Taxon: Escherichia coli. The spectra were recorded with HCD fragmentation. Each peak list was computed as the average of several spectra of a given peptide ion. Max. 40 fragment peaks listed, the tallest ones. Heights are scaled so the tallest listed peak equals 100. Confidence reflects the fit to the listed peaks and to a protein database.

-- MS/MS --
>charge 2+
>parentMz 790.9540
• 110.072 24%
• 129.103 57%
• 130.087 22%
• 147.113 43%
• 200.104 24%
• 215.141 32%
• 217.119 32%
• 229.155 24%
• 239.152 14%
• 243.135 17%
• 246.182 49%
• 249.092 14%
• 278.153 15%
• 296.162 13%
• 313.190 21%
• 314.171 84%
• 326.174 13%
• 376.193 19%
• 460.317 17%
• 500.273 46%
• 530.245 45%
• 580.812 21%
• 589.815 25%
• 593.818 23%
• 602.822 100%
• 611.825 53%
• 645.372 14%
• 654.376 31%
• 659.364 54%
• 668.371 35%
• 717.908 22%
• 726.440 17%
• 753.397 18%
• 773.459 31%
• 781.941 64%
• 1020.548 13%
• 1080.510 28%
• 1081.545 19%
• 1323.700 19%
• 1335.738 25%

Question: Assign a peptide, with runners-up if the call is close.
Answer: ELELIREHTTIVK
Confidence in the match: 0.99
Lower-ranked matches: nothing close

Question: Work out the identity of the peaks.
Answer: 147.113 (y1 +K) | 246.182 (y2 +V) | 460.317 (y4 +TI) | 726.440 (y12 2+) | 243.135 (b2 +EL) | 1020.548 (b8) | 611.825 (b10 2+ +TT) | 1335.738 (b11 +I) | 668.371 (b11 2+) | 717.908 (b12 2+ +V) | 129.103 (y1-H2O) | 130.087 (y1-NH3) | 229.155 (y2-NH3) | 602.822 (b10-H2O 2+) | 659.364 (b11-H2O 2+) | 215.141 (a2) | 781.941 (precursor-H2O 2+) | 110.072 (immonium H)

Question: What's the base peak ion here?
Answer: The identity of the m/z 602.822 peak is b10-H2O 2+: the first 10 residues (ELELIREHTT), charge 2+ after loss of water.